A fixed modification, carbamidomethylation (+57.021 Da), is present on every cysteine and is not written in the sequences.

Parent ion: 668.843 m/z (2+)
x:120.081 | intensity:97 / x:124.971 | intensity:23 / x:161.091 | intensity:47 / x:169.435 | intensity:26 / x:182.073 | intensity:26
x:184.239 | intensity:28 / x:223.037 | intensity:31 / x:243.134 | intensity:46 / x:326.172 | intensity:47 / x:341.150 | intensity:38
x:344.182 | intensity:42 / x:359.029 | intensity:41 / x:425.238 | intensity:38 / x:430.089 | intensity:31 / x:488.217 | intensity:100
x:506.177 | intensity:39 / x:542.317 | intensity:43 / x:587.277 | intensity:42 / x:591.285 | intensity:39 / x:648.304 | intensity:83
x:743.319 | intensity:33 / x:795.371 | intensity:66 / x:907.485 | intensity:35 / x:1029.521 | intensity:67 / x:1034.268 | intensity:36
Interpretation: IETVVFGPADFAA
Certainty: confident
PTMs: none | Theoretical neutral mass: 1335.6711 Da | Explained intensity: 54% | From protein: Malyl-CoA lyase (mcl1, A0A0D8FWP4) | Taxon: Ferrimicrobium acidiphilum | Termini: one end was not made by the enzyme
Peak labels:
x:120.081 | intensity:97 | assignment:imm. F / x:124.971 | intensity:23 | assignment:? / x:161.091 | intensity:47 | assignment:y2 / x:169.435 | intensity:26 | assignment:? / x:182.073 | intensity:26 | assignment:?
x:184.239 | intensity:28 | assignment:? / x:223.037 | intensity:31 | assignment:? / x:243.134 | intensity:46 | assignment:b2 / x:326.172 | intensity:47 | assignment:b3-H2O / x:341.150 | intensity:38 | assignment:?
x:344.182 | intensity:42 | assignment:b3 / x:359.029 | intensity:41 | assignment:? / x:425.238 | intensity:38 | assignment:b4-H2O / x:430.089 | intensity:31 | assignment:? / x:488.217 | intensity:100 | assignment:?
x:506.177 | intensity:39 | assignment:? / x:542.317 | intensity:43 | assignment:b5 / x:587.277 | intensity:42 | assignment:? / x:591.285 | intensity:39 | assignment:y6 / x:648.304 | intensity:83 | assignment:y7
x:743.319 | intensity:33 | assignment:? / x:795.371 | intensity:66 | assignment:y8 / x:907.485 | intensity:35 | assignment:? / x:1029.521 | intensity:67 | assignment:b10 / x:1034.268 | intensity:36 | assignment:?

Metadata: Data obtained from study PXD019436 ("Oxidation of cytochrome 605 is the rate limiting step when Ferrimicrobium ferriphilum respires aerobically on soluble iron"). The sample material stems from Ferrimicrobium acidiphilum DSM 19497. Sample conditions: strain: DSM 19497; material: cells. The digestion used trypsin. Instrument = Orbitrap Fusion; fragmentation = HCD.